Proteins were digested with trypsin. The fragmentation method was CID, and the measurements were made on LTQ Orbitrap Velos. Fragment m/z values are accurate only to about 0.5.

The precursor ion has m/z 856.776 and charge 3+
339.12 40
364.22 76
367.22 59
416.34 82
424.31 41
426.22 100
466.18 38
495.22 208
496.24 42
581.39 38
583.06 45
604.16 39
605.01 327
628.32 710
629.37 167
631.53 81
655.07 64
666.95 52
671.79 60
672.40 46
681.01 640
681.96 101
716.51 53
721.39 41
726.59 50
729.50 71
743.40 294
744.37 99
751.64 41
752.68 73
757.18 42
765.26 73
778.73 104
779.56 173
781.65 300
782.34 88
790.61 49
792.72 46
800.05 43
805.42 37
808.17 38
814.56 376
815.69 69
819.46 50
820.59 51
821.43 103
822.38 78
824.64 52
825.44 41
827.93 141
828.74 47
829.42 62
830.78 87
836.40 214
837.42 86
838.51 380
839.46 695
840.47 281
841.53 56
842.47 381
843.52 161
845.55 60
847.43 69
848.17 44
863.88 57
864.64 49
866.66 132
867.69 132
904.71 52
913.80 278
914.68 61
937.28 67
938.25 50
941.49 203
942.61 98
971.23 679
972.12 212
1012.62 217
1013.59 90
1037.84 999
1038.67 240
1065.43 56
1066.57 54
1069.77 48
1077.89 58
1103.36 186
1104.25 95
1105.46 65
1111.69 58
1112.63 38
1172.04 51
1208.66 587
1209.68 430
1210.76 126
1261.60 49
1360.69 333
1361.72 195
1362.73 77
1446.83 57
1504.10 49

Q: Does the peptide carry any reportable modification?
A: No, none to report.

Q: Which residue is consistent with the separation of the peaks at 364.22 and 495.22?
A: The observed gap, 131.00, agrees with the residue mass of methionine (M), 131.04.

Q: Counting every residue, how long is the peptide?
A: Residues: 23.

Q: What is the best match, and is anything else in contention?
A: PEHMPEDTKPVVPVAVVDPDQLR [99%]

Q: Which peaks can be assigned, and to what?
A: {"364.22": "b3", "416.34": "y3", "495.22": "b4", "496.24": "b4 13C", "605.01": "y11^2+", "628.32": "y5", "629.37": "y5 13C", "631.53": "b11^2+", "681.01": "b12^2+", "721.39": "b6", "729.50": "b13^2+", "743.40": "y6", "744.37": "y6 13C", "752.68": "y14^2+", "778.73": "b14^2+", "781.65": "y21^3+", "814.56": "b15^2+", "836.40": "b7", "837.42": "b7 13C", "842.47": "y7", "843.52": "y7 13C", "913.80": "b17^2+", "941.49": "y8", "942.61": "y8 13C", "971.23": "b18^2+", "1012.62": "y9", "1013.59": "y9 13C", "1037.84": "y19^2+", "1065.43": "b9", "1103.36": "y20^2+", "1111.69": "y10", "1112.63": "y10 13C", "1208.66": "y11", "1209.68": "y11 13C", "1261.60": "b11", "1360.69": "b12", "1361.72": "b12 13C"}

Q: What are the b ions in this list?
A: b3, b4, b6, b7, b9, b11, b12, b13, b14, b15, b17 and b18.